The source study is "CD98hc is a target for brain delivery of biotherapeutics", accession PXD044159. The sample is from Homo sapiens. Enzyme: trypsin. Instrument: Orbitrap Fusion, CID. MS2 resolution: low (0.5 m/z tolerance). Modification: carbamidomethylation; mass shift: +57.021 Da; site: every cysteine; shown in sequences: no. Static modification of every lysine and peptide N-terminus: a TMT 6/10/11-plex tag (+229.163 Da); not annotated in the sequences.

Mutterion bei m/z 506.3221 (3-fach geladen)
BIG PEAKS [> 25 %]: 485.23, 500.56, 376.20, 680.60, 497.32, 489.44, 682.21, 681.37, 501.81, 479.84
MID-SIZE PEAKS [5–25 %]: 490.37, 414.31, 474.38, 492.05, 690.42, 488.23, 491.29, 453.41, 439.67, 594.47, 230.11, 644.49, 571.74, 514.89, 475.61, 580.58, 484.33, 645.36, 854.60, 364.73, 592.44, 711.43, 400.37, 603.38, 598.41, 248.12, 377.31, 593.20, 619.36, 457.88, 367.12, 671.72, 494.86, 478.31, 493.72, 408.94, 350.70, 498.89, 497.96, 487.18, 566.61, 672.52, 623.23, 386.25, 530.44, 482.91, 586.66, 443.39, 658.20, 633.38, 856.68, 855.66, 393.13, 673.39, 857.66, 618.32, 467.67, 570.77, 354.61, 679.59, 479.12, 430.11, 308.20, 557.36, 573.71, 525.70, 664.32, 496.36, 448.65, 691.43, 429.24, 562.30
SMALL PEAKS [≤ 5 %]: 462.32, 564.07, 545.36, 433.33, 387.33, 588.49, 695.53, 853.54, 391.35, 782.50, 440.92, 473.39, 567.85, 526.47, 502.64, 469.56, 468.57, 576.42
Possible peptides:
1) RTQLVSNLK, 0.99
Modified residues: only the fixed ones | Elemental formula: C61[13C]8H123N17[15N]2O18 | Error: -3.8 ppm | Backbone bonds with an ion: 7 of 8 | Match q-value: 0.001 | From protein: Aspartate aminotransferase, mitochondrial (GOT2, P00505) | Organism: Homo sapiens | Neutral mass: 1515.944 Da | Cleavage: one end was not made by the enzyme
Marked peaks: 364.73 -> b_4++ | 376.20 -> y_1+ | 377.31 -> y_1+ isotope | 414.31 -> b_5++ | 457.88 -> b_6++ | 487.18 -> b_2+ | 489.44 -> y_2+ | 500.56 -> parent-H2O+++ | 514.89 -> b_7++ | 566.61 -> y_8++ | 603.38 -> y_3+ | 690.42 -> y_4+ | 691.43 -> y_4+ isotope